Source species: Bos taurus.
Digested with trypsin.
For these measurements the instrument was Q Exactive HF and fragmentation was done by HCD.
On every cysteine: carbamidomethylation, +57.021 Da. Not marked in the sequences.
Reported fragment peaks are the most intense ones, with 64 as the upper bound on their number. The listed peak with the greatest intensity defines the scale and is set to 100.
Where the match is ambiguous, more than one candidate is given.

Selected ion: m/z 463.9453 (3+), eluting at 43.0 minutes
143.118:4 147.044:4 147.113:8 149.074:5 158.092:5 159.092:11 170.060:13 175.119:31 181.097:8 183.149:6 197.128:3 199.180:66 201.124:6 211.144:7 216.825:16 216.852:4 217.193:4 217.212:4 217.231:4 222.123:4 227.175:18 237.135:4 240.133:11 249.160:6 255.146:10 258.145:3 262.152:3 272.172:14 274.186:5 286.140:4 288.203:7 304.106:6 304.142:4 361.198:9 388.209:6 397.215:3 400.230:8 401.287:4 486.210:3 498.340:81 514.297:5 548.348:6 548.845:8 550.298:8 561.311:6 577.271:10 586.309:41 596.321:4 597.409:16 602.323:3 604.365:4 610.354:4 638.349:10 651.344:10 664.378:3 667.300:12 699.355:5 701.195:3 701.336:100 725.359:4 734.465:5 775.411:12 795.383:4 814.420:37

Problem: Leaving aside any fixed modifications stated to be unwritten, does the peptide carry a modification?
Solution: No, nothing to report.

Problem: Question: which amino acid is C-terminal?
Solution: R = arginine.

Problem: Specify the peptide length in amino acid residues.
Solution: Number of residues: 12.

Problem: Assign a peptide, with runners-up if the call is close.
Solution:
  EKEGVLHVPIIR: very strong, 99%

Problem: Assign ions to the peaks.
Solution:
* 158.092 = y1-NH3
* 175.119 = y1
* 240.133 = b2-H2O
* 258.145 = b2
* 286.140 = int(EGV)
* 288.203 = y2
* 388.209 = b7-H2O 2+
* 397.215 = b7 2+
* 401.287 = y3
* 498.340 = y4
* 597.409 = y5
* 638.349 = b6-H2O
* 734.465 = y6
* 775.411 = b7-H2O
Likely co-fragmented peptide: ILDWQPR (2+), giving b2 227.175, y2 272.172, y3 400.230, y4 586.309, y5 701.336, y6 814.420